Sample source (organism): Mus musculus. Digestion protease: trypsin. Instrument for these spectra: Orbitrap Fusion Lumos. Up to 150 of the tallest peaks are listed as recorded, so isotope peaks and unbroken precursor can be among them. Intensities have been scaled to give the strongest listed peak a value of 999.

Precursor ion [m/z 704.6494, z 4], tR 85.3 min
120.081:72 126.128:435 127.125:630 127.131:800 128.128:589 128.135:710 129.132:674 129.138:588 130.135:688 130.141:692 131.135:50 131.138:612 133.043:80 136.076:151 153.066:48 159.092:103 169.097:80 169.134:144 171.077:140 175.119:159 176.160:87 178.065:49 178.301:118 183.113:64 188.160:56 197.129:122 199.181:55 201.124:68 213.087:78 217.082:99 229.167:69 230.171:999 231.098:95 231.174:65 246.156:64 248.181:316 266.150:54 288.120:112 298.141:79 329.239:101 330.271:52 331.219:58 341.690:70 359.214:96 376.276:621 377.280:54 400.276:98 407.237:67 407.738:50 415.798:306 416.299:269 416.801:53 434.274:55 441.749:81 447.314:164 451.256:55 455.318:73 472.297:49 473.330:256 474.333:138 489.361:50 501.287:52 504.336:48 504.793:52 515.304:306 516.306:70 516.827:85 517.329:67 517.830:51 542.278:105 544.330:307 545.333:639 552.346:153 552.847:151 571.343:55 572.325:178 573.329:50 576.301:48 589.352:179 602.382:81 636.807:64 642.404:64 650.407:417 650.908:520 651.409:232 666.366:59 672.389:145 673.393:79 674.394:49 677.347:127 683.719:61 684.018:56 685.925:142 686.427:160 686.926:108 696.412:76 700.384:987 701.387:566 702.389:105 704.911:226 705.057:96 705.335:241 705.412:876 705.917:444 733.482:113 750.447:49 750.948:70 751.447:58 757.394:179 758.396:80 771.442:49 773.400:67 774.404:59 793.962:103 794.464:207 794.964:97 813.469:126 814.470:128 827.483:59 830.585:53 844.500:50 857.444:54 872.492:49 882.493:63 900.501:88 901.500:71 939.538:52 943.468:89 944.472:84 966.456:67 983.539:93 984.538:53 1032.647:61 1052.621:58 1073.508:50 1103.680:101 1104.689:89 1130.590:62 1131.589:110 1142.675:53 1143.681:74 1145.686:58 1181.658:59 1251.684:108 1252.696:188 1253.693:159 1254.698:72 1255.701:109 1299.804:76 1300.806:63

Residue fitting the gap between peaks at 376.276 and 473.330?
They sit 97.054 apart, and that matches proline (P) (residue mass 97.053).

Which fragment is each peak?
- 376.276: y1 +K(tmt)
- 473.330: y2 +P
- 830.585: y3 +K(tmt)
- 415.798: y3^2+
- 1032.647: y5 +SD
- 516.827: y5^2+
- 1103.680: y6 +A
- 552.346: y6^2+
- 1299.804: y8 +PV
- 650.407: y8^2+
- 685.925: y9^2+ +A
- 750.447: y10^2+ +E
- 793.962: y11^2+ +S
- 329.239: b1 +(tmt)-V
- 400.276: b2 +A
- 515.304: b3 +D
- 572.325: b4 +G
- 700.384: b5 +Q
- 813.469: b6 +I
- 900.501: b7 +S
- 1130.590: b9 +TE
- 455.318: y2-H2O
- 882.493: b7-H2O
- 983.539: b8-H2O
- 544.330: a4
- 672.389: a5
- 288.120: int(SEA)
- 298.141: int(EAP)
- 827.483: int(PVASDK(tmt))
- 230.171: cleaved tag
- 126.128: reporter
- 127.125: reporter
- 127.131: reporter
- 128.128: reporter
- 128.135: reporter
- 129.132: reporter
- 129.138: reporter
- 130.135: reporter
- 130.141: reporter
- 131.135: reporter
- 131.138: reporter
- 231.174: cleaved tag M+1
- 377.280: y1 M+1
- 416.299: y3^2+ M+1
- 416.801: y3^2+ M+2
- 474.333: y2 M+1
- 516.306: b3 M+1
- 517.329: y5^2+ M+1
- 517.830: y5^2+ M+2
- 552.847: y6^2+ M+1
- 573.329: b4 M+1
- 650.908: y8^2+ M+1
- 651.409: y8^2+ M+2
- 673.393: a5 M+1
- 674.394: a5 M+2
- 686.427: y9^2+ M+1
- 686.926: y9^2+ M+2
- 701.387: b5 M+1
- 702.389: b5 M+2
- 750.948: y10^2+ M+1
- 751.447: y10^2+ M+2
- 814.470: b6 M+1
- 901.500: b7 M+1
- 984.538: b8-H2O M+1
- 1104.689: y6 M+1
- 1300.806: y8 M+1

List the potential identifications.
(tmt)-VADGQISTEVSEAPVASDK(tmt)PK(tmt) 0.99

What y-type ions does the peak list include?
y1, y2, y3, y5, y6, y8, y9, y10 and y11.

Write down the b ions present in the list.
b1, b2, b3, b4, b5, b6, b7 and b9.

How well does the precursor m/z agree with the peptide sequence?
Taking 704.6469 as the calculated m/z, the error equals +3.6 ppm.